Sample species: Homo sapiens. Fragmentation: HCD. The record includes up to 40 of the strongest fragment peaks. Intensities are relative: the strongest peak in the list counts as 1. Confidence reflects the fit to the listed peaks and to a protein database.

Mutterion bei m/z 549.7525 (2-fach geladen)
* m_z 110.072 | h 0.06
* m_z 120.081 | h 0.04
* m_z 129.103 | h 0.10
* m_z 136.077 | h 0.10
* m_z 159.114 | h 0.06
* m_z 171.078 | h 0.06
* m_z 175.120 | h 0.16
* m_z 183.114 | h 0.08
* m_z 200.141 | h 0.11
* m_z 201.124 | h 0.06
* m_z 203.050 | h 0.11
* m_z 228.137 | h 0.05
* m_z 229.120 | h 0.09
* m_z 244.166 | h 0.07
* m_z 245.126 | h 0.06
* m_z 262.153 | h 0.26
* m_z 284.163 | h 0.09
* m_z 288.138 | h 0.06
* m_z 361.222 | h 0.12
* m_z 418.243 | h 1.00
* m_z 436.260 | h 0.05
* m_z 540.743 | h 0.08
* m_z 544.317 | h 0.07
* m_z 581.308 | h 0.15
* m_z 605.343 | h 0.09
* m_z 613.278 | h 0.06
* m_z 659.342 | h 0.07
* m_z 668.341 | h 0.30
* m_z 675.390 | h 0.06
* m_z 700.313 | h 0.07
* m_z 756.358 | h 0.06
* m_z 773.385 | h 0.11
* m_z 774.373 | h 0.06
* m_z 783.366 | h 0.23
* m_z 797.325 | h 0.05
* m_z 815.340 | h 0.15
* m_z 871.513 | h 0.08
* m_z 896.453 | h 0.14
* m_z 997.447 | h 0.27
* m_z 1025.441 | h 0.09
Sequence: [Acetyl]-C[Carbamidomethyl]LDSYGVSR
ID confidence: 99%
Molecular formula: C45H71N13O17S
Theoretical neutral mass: 1097.4812 Da
Cleavages seen: 8 of 8
From protein: Protein kinase C-binding protein NELL1 (NELL1, Q92832)
Residues: 767-775
Taxon: Homo sapiens
Order not shown by the fragments: none
Peak assignments: 136.077 is immonium Y, 175.120 is y1, 201.124 is int(LD-CO), 203.050 is b1, 229.120 is int(LD), 245.126 is y2-NH3, 262.153 is y2, 288.138 is a2, 361.222 is y3, 418.243 is y4, 540.743 is parent-H2O 2+, 581.308 is y5, 668.341 is y6, 783.366 is y7, 896.453 is y8